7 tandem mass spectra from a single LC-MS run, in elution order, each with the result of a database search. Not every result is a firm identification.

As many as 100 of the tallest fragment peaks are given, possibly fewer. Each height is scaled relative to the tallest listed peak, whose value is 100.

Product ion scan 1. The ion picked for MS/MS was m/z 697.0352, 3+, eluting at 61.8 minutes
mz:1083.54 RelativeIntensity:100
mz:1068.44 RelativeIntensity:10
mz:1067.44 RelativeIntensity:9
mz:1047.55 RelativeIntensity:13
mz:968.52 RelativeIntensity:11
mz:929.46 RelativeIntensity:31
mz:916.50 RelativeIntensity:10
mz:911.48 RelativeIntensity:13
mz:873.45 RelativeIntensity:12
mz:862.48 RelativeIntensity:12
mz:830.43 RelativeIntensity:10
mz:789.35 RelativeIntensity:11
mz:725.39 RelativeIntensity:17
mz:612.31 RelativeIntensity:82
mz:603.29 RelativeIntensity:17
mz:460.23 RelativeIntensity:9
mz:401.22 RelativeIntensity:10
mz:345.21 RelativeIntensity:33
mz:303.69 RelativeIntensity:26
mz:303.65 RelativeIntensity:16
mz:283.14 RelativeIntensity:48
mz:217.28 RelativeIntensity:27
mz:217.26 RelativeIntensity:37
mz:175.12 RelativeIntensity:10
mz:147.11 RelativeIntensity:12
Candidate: RQQQVMSAIMSQIKDPTK
Match probability: 0.90
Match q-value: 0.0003
From protein: Regulatory protein MsrR (IGS65_004160, A0AAX1K4H7)
Peak assignments: y1+ at 147.11, y3+ at 345.21, y4+ at 460.23, y15-NH3++ at 830.43, y8+ at 916.50, b8+ at 929.46, y9+ at 1047.55

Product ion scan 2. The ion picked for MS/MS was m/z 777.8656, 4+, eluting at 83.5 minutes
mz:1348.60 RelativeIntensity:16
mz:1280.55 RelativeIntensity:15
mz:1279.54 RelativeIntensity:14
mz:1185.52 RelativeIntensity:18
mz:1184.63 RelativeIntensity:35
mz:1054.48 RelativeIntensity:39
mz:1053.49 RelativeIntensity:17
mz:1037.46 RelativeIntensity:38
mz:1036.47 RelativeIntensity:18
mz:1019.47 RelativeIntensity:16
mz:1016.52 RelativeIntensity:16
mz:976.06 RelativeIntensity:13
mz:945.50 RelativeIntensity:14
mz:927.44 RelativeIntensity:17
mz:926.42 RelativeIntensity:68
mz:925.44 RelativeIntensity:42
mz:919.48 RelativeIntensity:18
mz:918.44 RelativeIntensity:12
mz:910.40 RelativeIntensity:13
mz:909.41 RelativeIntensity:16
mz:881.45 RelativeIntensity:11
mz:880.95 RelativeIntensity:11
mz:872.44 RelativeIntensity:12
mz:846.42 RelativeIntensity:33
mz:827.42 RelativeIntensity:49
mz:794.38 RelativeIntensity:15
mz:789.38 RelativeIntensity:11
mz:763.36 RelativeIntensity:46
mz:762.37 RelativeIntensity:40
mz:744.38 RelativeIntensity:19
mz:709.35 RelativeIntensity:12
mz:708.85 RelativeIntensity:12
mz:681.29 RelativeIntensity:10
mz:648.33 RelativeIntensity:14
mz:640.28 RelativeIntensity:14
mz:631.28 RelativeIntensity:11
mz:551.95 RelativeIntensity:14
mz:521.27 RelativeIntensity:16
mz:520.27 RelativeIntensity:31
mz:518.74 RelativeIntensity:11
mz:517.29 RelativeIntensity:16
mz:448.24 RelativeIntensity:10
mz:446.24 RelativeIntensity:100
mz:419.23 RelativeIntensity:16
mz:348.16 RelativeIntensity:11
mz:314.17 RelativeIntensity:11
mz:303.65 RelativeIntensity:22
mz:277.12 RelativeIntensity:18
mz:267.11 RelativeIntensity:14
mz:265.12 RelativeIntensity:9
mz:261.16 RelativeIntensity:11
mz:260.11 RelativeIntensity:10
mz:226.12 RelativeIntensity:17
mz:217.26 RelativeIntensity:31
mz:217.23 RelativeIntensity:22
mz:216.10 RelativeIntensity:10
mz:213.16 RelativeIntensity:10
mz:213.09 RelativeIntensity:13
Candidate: QFAHFLQSEQGQM(+15.99)ELNDLLPM(+15.99)TNQEK
Match probability: 0.60
Peak assignments: b6+ at 744.38, b7+ at 872.44, y15-H2O++ at 909.41, y15++ at 918.44

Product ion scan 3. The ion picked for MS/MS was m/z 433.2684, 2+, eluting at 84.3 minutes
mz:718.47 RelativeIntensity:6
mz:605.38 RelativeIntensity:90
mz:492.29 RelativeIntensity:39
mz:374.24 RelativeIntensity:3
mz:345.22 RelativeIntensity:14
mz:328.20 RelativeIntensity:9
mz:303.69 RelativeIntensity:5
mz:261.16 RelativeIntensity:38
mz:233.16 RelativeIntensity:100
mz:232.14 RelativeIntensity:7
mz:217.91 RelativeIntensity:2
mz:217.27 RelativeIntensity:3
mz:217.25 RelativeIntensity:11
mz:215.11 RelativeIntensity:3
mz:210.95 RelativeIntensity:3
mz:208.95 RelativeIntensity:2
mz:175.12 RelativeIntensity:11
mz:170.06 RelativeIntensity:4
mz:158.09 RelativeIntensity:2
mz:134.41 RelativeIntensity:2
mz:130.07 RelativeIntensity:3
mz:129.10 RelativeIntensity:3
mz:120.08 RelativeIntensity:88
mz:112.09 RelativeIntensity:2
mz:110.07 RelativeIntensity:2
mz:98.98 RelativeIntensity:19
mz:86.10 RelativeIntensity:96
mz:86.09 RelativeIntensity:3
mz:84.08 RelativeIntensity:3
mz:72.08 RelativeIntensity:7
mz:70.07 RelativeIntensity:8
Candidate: FILFIGR
Match probability: 0.99
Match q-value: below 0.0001
From protein: Conjugal transfer protein TraF (traF, A0AAX1K2F8)
Peak assignments: immonium L/I at 86.10, immonium R-NH3 at 112.09, immonium F at 120.08, y1-NH3+ at 158.09, y1+ at 175.12, y2-NH3+ at 215.11, y2+ at 232.14, a2+ at 233.16, b2+ at 261.16, y3-NH3+ at 328.20, y3+ at 345.22, b3+ at 374.24, y4+ at 492.29, y5+ at 605.38

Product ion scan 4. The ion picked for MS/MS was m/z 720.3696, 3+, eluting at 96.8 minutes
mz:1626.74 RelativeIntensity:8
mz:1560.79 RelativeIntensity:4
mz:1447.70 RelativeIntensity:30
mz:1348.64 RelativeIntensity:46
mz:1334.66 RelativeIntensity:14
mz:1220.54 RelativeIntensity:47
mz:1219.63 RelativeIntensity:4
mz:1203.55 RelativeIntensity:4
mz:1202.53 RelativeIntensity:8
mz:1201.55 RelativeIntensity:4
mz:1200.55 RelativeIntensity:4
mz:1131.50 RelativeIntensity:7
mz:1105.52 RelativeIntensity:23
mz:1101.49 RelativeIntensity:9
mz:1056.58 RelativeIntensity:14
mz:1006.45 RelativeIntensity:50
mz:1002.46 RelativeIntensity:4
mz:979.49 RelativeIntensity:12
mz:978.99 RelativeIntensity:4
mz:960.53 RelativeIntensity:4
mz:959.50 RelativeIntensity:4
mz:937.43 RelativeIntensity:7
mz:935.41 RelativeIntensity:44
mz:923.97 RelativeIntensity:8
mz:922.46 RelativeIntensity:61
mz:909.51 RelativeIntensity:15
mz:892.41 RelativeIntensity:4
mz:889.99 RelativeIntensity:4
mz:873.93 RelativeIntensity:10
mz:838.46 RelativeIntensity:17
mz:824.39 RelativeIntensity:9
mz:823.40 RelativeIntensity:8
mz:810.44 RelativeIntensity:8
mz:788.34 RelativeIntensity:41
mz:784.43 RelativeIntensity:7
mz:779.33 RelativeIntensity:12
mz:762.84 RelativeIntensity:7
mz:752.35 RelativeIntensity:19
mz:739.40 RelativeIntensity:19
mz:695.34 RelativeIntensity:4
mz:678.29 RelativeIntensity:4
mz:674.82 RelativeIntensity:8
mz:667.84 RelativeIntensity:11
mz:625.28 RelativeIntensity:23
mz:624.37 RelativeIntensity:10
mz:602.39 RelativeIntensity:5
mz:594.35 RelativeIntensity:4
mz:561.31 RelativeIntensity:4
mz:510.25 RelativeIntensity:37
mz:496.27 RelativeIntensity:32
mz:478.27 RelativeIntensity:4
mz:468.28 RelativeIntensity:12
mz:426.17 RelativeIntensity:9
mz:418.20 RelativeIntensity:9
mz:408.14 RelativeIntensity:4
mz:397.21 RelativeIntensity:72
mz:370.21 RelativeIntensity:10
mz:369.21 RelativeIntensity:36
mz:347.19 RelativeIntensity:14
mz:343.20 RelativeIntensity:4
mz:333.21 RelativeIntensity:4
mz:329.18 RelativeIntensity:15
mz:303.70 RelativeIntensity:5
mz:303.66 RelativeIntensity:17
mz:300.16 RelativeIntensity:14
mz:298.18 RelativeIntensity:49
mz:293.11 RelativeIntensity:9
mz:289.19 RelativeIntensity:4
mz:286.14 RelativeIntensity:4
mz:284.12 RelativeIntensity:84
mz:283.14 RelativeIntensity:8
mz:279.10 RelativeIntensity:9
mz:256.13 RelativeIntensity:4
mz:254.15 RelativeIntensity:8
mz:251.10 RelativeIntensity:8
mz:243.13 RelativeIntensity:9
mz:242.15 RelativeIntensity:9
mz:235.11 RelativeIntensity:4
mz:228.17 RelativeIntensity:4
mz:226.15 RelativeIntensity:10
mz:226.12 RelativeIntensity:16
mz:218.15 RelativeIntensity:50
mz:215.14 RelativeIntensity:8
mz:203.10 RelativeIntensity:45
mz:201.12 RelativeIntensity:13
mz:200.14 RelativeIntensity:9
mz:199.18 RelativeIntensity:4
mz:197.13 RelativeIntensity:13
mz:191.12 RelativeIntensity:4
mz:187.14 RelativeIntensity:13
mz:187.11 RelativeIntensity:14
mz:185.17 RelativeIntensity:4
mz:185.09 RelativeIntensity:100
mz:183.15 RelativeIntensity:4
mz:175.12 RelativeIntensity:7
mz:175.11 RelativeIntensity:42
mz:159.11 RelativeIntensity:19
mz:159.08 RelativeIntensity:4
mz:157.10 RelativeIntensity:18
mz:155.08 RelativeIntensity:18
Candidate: TTLPGEIVKDVAFYDYEAK
Match probability: 0.99
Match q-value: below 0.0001
From protein: D-alanine--D-alanine ligase (ddl, P95803)
Peak assignments: internal-PG at 155.08, a2+ at 175.11, b2-H2O+ at 185.09, internal-TL-CO at 187.14, internal-TL-H2O at 197.13, y2-H2O+ at 200.14, y2-NH3+ at 201.12, b2+ at 203.10, internal-TL at 215.14, y2+ at 218.15, internal-VK at 228.17, internal-EI at 243.13, internal-YD-CO at 251.10, internal-YD at 279.10, internal-PGE at 284.12, internal-DVA at 286.14, internal-YE at 293.11, b3-H2O+ at 298.18, internal-GEI at 300.16, y3-H2O+ at 329.18, y3+ at 347.19, internal-TLPG at 369.21, internal-LPGE at 397.21, internal-DYE at 408.14, internal-FYD at 426.17, internal-PGEIV at 496.27, y4+ at 510.25, internal-PGEIVK at 624.37, y5+ at 625.28, y11++ at 674.82, y6+ at 788.34, y15++ at 873.93, y16++ at 922.46, y7+ at 935.41, y17++ at 978.99, y8+ at 1006.45, y9+ at 1105.52, y10-H2O+ at 1202.53, y10+ at 1220.54, y11+ at 1348.64, y12+ at 1447.70, y13+ at 1560.79

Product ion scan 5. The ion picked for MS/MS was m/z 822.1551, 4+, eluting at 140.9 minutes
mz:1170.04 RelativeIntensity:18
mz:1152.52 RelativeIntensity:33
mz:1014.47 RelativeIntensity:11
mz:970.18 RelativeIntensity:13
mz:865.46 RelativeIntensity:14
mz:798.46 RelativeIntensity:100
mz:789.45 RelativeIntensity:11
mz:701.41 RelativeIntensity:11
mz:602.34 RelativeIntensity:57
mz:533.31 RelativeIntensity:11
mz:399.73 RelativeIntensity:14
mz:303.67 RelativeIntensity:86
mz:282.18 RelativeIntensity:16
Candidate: DLDSVHWLADIGVDFDRSEVSMPVGALWR
Match probability: 0.60
Peak assignments: y7++ at 399.73, y5+ at 602.34, y6+ at 701.41, y7+ at 798.46, b10+ at 1152.52, b21-H2O++ at 1170.04

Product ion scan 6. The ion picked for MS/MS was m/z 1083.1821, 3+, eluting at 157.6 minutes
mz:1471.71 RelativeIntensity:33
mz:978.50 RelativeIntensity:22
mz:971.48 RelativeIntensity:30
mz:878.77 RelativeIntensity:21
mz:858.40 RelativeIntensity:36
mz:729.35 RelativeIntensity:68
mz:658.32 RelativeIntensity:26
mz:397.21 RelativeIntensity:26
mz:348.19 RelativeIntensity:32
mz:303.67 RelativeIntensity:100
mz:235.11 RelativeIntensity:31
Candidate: AYIVTNDYYPGENYINC(+57.02)LLLEAFNYSK
Match probability: 0.90
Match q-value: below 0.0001
From protein: DUF4071 domain-containing protein (SMU_606, Q8DV93)
Peak assignments: b2+ at 235.11, b3+ at 348.19, y3+ at 397.21, y5+ at 658.32, y6+ at 729.35, y7+ at 858.40, y8+ at 971.48, y12+ at 1471.71

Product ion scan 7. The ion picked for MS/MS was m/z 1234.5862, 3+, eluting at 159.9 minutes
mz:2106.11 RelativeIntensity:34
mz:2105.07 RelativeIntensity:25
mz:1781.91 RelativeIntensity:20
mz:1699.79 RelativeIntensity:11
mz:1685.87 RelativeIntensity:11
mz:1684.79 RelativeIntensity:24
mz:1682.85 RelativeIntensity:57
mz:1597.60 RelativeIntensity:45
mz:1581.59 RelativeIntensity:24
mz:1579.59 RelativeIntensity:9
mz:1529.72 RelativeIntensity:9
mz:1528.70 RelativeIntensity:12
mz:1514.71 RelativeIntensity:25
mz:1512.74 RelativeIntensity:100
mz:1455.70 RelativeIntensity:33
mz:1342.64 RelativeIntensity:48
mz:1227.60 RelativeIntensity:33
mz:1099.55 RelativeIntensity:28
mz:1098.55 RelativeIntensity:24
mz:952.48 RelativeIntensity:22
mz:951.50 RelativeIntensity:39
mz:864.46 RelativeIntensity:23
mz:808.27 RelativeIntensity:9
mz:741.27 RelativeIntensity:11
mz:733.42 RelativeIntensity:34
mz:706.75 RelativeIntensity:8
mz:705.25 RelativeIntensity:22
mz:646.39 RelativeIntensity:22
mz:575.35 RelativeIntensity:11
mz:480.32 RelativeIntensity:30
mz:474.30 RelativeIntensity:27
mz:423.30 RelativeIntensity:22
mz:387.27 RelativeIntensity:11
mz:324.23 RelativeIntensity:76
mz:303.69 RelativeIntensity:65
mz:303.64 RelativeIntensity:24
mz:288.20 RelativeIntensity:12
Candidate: WAGM(+15.99)C(+57.02)GEM(+15.99)AGDQTAVPLLVGIGLDEFSMSATSVLR
Match probability: 0.99
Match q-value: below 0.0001
From protein: Phosphoenolpyruvate-protein phosphotransferase (ptsI, P45595)
Peak assignments: y2+ at 288.20, internal-PLL at 324.23, y3+ at 387.27, internal-VPLL at 423.30, y4+ at 474.30, internal-PLLVG at 480.32, y5+ at 575.35, y6+ at 646.39, y7+ at 733.42, b7+ at 808.27, y8+ at 864.46, y9+ at 951.50, y10+ at 1098.55, y10+ isotope at 1099.55, y11+ at 1227.60, y12+ at 1342.64, y13+ at 1455.70, y14+ at 1512.74, b15-H2O+ at 1579.59, b15+ at 1597.60, y16+ at 1682.85, y17+ at 1781.91

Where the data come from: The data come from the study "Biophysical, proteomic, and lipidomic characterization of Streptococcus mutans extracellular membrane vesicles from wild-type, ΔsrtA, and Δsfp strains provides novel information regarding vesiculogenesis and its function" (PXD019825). Sample source (organism): Streptococcus mutans serotype C. Sample details: material: cytoplasmic membrane; medium: Terleckyj defined medium; genotype: wild type. Protease: trypsin. Analysis was carried out on Q Exactive HF.